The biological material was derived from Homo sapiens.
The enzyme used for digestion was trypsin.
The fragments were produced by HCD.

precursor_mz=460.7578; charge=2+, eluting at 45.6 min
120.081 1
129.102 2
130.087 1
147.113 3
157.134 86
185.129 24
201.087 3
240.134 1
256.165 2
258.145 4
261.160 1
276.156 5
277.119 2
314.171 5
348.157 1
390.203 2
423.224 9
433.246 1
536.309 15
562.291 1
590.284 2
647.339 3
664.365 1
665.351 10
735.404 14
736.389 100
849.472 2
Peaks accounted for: 147.11 y(1) +K, 276.16 y(2) +E, 423.22 y(3) +F, 536.31 y(4) +L, 665.35 y(5) +Q[Deamidated], 736.39 y(6) +A, 849.47 y(7) +I, 185.13 b(2) +AI, 256.17 b(3) +A, 129.10 y(1)-H2O, 130.09 y(1)-NH3, 258.15 y(2)-H2O, 647.34 y(5)-H2O, 157.13 a(2), 201.09 int. AQ[Deamidated], 261.16 int. LF, 277.12 int. FE, 314.17 int. IAQ[Deamidated], 390.20 int. Q[Deamidated]LF, 120.08 immonium F
Top hit: AIAQ[Deamidated]LFEK
Posterior probability: 0.99
Competing matches: -
Formula: C43H69N9O13
Precursor error: -0.5 ppm
Organism: Homo sapiens
Order taken from the database: none